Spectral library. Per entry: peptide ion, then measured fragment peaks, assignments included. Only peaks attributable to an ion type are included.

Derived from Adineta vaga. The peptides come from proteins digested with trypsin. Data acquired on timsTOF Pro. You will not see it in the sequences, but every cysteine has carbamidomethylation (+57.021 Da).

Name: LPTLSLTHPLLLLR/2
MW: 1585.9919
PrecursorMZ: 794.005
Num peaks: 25
312.193 408 b(3)
399.226 104 PTLS internal
401.289 97 y(3)
481.810 82 y(8)(2+)
494.298 165 b(5)-18
497.343 88 y(4)-17
514.368 163 y(4)
638.409 251 y(11)(2+)
688.933 362 y(12)(2+)
724.511 866 y(6)
726.430 242 b(7)
728.468 75 y(13)-18(2+)
737.461 715 y(13)(2+)
737.962 999 y(13)(2+) M+1
784.996 129 parent-18(2+)
785.501 153 parent-17(2+)
835.501 130 a(8)
844.545 120 y(7)-17
861.572 688 y(7)
863.494 72 b(8)
962.616 338 y(8)
963.621 351 y(8) M+1
1075.699 225 y(9)
1162.738 268 y(10)
1163.732 337 y(10) M+1
Probability correct: 99%

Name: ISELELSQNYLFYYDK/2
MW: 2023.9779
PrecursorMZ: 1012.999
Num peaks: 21
312.157 248 b(3)-18
330.166 91 b(3)
415.256 71 a(4)
425.206 407 y(3)
443.250 382 b(4)
459.211 188 SELE internal
554.287 150 b(5)-18
572.293 934 b(5)
588.270 999 y(4)
657.378 87 a(6)
667.368 64 b(6)-18
685.377 426 b(6)
735.335 751 y(5)
839.916 64 y(13)-17(2+)
848.415 415 y(6)
1003.984 105 parent-18(2+)
1004.485 202 parent-17(2+)
1177.564 60 b(10)
1253.577 182 y(9)
1340.618 371 y(10)
1453.715 88 y(11)
Probability correct: 99%

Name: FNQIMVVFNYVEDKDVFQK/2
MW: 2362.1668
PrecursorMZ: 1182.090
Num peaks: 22
257.161 145 y(2)-18
262.119 233 b(2)
275.171 106 y(2)
390.177 999 b(3)
392.180 80 YVE internal
422.240 280 y(3)
503.262 387 b(4)
521.313 187 y(4)
616.296 106 b(5)-18
617.280 110 b(5)-17
636.338 349 y(5)
733.373 383 b(6)
764.422 119 y(6)
804.443 127 a(7)
832.438 399 b(7)
979.500 125 b(8)
1107.569 249 y(9)
1109.052 136 b(18)(2+)
1173.077 79 parent-18(2+)
1173.562 147 parent-17(2+)
1270.622 125 y(10)
1531.740 212 y(12)
Probability correct: 99%